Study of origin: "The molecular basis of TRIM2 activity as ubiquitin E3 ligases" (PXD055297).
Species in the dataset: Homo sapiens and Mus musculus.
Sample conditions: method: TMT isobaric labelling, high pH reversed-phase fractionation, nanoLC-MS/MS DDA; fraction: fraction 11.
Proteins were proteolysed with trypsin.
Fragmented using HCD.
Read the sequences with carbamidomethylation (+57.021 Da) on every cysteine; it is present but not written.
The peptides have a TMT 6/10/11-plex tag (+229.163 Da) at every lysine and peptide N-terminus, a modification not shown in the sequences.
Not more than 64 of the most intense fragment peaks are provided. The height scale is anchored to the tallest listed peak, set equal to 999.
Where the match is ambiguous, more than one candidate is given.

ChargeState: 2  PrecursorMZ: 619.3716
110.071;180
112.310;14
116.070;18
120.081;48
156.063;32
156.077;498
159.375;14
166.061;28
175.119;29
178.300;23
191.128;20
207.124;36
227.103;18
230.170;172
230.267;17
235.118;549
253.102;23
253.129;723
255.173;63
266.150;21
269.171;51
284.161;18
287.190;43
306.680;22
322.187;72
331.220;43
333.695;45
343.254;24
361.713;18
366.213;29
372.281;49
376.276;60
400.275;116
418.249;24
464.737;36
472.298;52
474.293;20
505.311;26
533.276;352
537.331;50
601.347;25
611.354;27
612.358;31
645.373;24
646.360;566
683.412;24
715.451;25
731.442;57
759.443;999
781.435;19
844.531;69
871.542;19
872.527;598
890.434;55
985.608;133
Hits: {"TSDIIILPH": "99%"}
Molecular formula: C54[13C]4H97N12[15N]O16; Monoisotopic mass: 1236.7281 Da; Intensity explained: 78%; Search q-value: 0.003; Precursor neutral mass: 1236.729 Da
Fragment annotation:
  110.07 Imm-H
  156.08 y1
  230.17 intact tag
  235.12 y2-18
  253.13 y2
  331.22 b1
  366.21 y3
  418.25 b2
  533.28 b3
  646.36 b4
  759.44 b5
  844.53 a6
  872.53 b6
  985.61 b7